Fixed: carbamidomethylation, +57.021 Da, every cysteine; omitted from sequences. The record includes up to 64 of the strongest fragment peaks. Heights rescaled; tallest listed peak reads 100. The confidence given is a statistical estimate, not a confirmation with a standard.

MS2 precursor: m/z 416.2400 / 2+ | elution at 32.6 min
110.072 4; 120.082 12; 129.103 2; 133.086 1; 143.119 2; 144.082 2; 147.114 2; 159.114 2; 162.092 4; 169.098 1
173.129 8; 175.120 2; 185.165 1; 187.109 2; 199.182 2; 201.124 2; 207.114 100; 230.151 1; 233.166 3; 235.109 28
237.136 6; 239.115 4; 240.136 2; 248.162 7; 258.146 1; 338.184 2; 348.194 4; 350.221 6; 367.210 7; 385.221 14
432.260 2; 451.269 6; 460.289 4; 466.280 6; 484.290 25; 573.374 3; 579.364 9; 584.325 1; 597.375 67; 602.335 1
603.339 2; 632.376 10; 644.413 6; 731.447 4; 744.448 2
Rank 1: SFIVHTK
Confidence: very high, 99%
Chemical formula: C39H62N10O10; Theoretical neutral mass: 830.4650 Da; Protein match: Krev interaction trapped protein 1 (KRIT1, O00522); Species: Homo sapiens; Precursor neutral mass: 830.465 Da; Order taken from the database: none
Fragment matches: y1 147.11 | y2 248.16 | y3 385.22 | y4 484.29 | y5 597.38 | y6 744.45 | b2 235.11 | b3 348.19 | b5 584.33 | y1-H2O 129.10 | y2-H2O 230.15 | y3-H2O 367.21 | y4-H2O 466.28 | y5-H2O 579.36 | a2 207.11 | int VH 237.14 | int HT 239.12 | int VHT 338.18 | int IVH 350.22 | int IVHT 451.27 | H immonium 110.07 | F immonium 120.08

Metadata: Species sampled: Homo sapiens. Fragmented using HCD.